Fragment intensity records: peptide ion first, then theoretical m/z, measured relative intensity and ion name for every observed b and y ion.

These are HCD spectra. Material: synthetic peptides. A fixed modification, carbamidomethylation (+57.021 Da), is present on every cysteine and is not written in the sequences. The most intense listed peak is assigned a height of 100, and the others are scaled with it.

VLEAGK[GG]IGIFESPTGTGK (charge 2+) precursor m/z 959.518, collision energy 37
147.1128, 4 [y_1]
204.1343, 15 [y_2]
213.1598, 40 [b_2]
305.1819, 16 [y_3]
342.2024, 21 [b_3]
362.2034, 29 [y_4]
413.2395, 16 [b_4]
463.2511, 12 [y_5]
470.2609, 9 [b_5]
560.3038, 100 [y_6]
647.3359, 54 [y_7]
712.3988, 8 [b_6]
776.3785, 16 [y_8]
825.4828, 3 [b_7]
923.4469, 33 [y_9]
1036.5310, 6 [y_10]
1093.5524, 44 [y_11]
1206.6365, 21 [y_12]
1448.7744, 2 [y_13]
1505.7958, 3 [y_14]

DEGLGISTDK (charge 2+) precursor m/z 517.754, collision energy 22
147.1128, 1 [y_1]
245.0768, 53 [b_2]
262.1397, 2 [y_2]
302.0983, 47 [b_3]
363.1874, 4 [y_3]
395.7189, 2 [y_8^2]
415.1823, 22 [b_4]
450.2195, 27 [y_4]
460.2402, 2 [y_9^2]
472.2038, 5 [b_5]
563.3035, 9 [y_5]
585.2878, 6 [b_6]
620.3250, 100 [y_6]
672.3199, 1 [b_7]
733.4091, 12 [y_7]
790.4305, 97 [y_8]

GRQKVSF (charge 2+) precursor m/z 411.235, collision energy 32
166.0863, 99 [y_1]
214.1299, 17 [b_2]
253.1183, 84 [y_2]
285.1795, 41 [b_5^2]
328.6956, 27 [b_6^2]
342.1884, 15 [b_3]
470.2834, 100 [b_4]
569.3518, 57 [b_5]
656.3839, 11 [b_6]

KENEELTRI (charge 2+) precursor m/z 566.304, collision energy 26
132.1019, 2 [y_1]
258.1448, 9 [b_2]
288.2030, 4 [y_2]
372.1878, 4 [b_3]
389.2507, 12 [y_3]
500.7565, 26 [b_8^2]
502.2564, 3 [y_8^2]
502.3347, 18 [y_4]
630.2729, 7 [b_5]
631.3774, 28 [y_5]
743.3570, 7 [b_6]
760.4199, 17 [y_6]
844.4047, 4 [b_7]
874.4629, 77 [y_7]
1003.5055, 100 [y_8]